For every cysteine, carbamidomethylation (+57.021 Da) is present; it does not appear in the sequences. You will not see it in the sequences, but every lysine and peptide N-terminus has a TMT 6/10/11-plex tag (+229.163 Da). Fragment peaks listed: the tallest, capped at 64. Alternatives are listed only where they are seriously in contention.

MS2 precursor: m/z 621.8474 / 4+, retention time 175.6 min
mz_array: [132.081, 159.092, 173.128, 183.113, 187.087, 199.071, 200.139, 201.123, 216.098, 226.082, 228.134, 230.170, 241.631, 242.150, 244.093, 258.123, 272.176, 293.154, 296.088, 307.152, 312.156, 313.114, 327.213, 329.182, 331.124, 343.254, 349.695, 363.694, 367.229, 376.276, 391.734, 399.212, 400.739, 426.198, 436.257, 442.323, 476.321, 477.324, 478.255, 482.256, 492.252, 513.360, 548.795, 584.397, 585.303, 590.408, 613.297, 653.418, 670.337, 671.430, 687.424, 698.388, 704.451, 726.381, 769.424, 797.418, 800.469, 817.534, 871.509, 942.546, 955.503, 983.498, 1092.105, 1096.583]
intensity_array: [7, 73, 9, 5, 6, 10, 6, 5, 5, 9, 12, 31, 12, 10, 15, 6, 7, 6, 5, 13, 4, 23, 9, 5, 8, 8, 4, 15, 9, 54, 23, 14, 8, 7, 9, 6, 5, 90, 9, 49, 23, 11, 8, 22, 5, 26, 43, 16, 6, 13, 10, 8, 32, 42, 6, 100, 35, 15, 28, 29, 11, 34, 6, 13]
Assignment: HDMLAWINESLQLNLTK [firm]
PTMs: only the fixed ones | Precursor mass error: -0.3 ppm | Explained intensity: 75% | Cleavages seen: 13 of 16 | Source protein: Microtubule-associated protein RP/EB family member 1 (MAPRE1, Q15691) | Position in protein: 18-34 | Organism: Homo sapiens | Neutral mass: 2483.360 Da | Order not fixed by the main ion series: N8-E9, S10-Q12
Fragment matches: 797.418: b5; 477.324: y2; 159.092: imm W; 376.276: y1; 482.256: b2; 613.297: b3; 726.381: b4; 983.498: b6; 704.451: y4; 230.170: tag ion; 590.408: y3; 313.114: int. NES-H2O; 492.252: b6^2; 363.694: b4^2; 244.093: int. NE; 817.534: y5; 399.212: b5^2; 307.152: b3^2; 1096.583: b7; 241.631: b2^2; 228.134: int. IN; 955.503: a6; 242.150: int. LQ; 687.424: y4-NH3; 226.082: int. NE-H2O; 367.229: b1; 173.128: int. SL-CO; 698.388: a4; 548.795: b7^2; 331.124: int. NES; 200.139: int. IN-CO; 670.337: b9^2; 258.123: int. AW; 769.424: a5; 585.303: a3; 183.113: int. SL-H2O; 216.098: int. NE-CO; 201.123: int. SL; 329.182: int. SLQ

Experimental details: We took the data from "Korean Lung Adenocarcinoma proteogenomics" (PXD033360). The sample analysed here came from Homo sapiens. Sample conditions: material: lung tissue; clinical group: never-smoker lung adenocarcinoma without EGFR or ALK alteration; extract: tryptic peptides, high-pH reversed-phase fraction, global proteome; fraction: 1. The protease used was trypsin. Recorded with HCD fragmentation (instrument: Q Exactive).